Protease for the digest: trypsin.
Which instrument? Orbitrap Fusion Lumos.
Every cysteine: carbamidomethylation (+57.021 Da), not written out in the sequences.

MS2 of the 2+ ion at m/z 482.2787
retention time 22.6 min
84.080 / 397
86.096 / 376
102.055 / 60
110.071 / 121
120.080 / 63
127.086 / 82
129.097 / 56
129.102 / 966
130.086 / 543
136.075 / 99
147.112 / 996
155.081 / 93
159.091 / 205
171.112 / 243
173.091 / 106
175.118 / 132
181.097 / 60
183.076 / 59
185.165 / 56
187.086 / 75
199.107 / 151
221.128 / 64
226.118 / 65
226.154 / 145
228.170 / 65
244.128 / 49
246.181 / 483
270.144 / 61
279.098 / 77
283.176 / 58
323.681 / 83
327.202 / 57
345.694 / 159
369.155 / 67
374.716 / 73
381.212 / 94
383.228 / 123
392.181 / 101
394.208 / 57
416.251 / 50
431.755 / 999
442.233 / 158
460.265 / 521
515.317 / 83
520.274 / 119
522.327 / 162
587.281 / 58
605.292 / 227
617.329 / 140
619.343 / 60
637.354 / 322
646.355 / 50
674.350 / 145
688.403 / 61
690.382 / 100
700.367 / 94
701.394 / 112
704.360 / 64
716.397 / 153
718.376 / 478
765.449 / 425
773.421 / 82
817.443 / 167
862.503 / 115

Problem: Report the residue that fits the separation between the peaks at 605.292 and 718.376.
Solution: The observed gap, 113.084, agrees with the residue mass of leucine or isoleucine (L/I), 113.084.

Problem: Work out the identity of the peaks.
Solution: y1 +K at 147.112 | y2 +V at 246.181 | y4 +YI at 522.327 | y5 +D at 637.354 | y6 +K at 765.449 | y6++ at 383.228 | y7 +P at 862.503 | y7++ at 431.755 | b2 +TP at 199.107 | b3 +K at 327.202 | b4 +D at 442.233 | b5 +Y at 605.292 | b6 +I at 718.376 | b7 +V at 817.443 | y1-H2O at 129.102 | y1-NH3 at 130.086 | y2-H2O at 228.170 | y5-H2O at 619.343 | y6-NH3++ at 374.716 | b2-H2O at 181.097 | b5-H2O at 587.281 | b6-H2O at 700.367 | a2 at 171.112 | a6 at 690.382 | int PK at 226.154 | int KD at 244.128 | int DY at 279.098 | int DYI at 392.181 | int KDYI at 520.274 | int PKDYI at 617.329 | int PKDYIV at 716.397 | imm. K-NH3 at 84.080 | imm. L/I at 86.096 | imm. Y at 136.075

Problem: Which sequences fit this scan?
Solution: TPKDYIVK
Chance of being right: 0.99

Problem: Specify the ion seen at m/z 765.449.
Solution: That peak, m/z 765.449, is y6: the last 6 residues (KDYIVK), charge 1+.